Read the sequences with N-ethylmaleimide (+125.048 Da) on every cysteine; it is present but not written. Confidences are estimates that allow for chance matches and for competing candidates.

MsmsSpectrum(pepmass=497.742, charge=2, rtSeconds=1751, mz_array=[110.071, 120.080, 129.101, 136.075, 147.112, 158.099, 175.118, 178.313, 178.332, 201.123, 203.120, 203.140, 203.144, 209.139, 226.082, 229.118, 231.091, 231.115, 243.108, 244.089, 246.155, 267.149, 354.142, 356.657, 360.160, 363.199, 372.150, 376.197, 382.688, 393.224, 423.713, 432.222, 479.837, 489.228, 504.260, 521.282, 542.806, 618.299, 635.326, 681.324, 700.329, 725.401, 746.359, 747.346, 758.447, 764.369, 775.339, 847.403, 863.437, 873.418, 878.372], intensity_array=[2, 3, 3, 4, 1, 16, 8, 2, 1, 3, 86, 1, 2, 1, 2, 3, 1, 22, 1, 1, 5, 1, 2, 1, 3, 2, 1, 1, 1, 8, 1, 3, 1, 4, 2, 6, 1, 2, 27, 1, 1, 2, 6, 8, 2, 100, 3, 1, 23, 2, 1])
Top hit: MVENQFAR
Certainty: secure, 99%
Mods: none | Molecular formula: C42H67N13O13S | Calculated mass: 993.4702 Da | Matched intensity: 85% | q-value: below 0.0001 | Specificity: one end was not made by the enzyme | Residues whose order the peaks leave open: none
Matched peaks:
- 764.369: y6
- 203.120: a2
- 635.326: y5
- 863.437: y7
- 231.115: b2
- 175.118: y1
- 393.224: y3
- 747.346: y6-NH3
- 746.359: y6-H2O
- 521.282: y4
- 246.155: y2
- 489.228: p-NH3^2
- 432.222: y7^2
- 201.123: int VE-CO
- 120.080: immonium F
- 229.118: int VE
- 360.160: b3
- 618.299: y5-NH3
- 504.260: y4-NH3
- 354.142: int ENQ-H2O
- 243.108: int NQ
- 376.197: y3-NH3
- 423.713: y7-NH3^2
- 372.150: int ENQ
- 382.688: y6^2

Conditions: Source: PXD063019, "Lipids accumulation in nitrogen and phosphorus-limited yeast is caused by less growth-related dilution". Species listed for the study: Yarrowia lipolytica and Rhodotorula toruloides. Experimental condition: strain: IFO0880; material: cells; method: label-free data-dependent acquisition, Orbitrap Fusion Lumos. Digestion: trypsin. Fragmentation technique: HCD.